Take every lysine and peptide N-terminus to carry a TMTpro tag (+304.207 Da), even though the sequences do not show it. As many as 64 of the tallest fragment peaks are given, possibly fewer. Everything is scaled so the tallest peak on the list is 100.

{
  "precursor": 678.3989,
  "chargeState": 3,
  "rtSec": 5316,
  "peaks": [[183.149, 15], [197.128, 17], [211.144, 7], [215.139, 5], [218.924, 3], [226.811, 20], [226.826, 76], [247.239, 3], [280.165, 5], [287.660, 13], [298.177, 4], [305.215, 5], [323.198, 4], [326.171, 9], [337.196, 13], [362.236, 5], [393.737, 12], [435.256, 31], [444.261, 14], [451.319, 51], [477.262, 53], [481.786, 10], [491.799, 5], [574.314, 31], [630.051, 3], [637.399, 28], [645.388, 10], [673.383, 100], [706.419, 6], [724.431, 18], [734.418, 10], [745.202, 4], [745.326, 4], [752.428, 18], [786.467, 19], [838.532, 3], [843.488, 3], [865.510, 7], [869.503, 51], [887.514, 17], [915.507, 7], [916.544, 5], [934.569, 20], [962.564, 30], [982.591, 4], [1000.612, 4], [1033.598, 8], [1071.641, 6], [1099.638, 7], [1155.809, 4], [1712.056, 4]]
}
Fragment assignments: 673.38 = b4+, 477.26 = b2+, 451.32 = y1+, 869.50 = b6-H2O+, 574.31 = b3+, 962.56 = y5+, 637.40 = y2+, 786.47 = b5+, 752.43 = y3+, 887.51 = b6+, 197.13 = internal-PV, 183.15 = internal-PL-CO, 645.39 = a4+, 481.79 = y5++, 734.42 = y3-H2O+, 326.17 = internal-PLS(+27.99), 1033.60 = y6+, 211.14 = internal-PL, 865.51 = y4+, 1071.64 = b8+, 215.14 = internal-IT, 305.22 = cleaved tag, 362.24 = b1+, 982.59 = b7-H2O+
Possible identities:
- GDPVITIAPLS(+27.99)WK (prob. 85%)
Modifications: formylation on S11
Elemental formula: C83[13C]14H155N17[15N]4O25
Mass error: -5.2 ppm
Intensity explained: 63%
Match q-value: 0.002
Precursor neutral mass: 2032.175 Da

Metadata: Digestion protease: trypsin. The mass spectrometer was Orbitrap Fusion Lumos.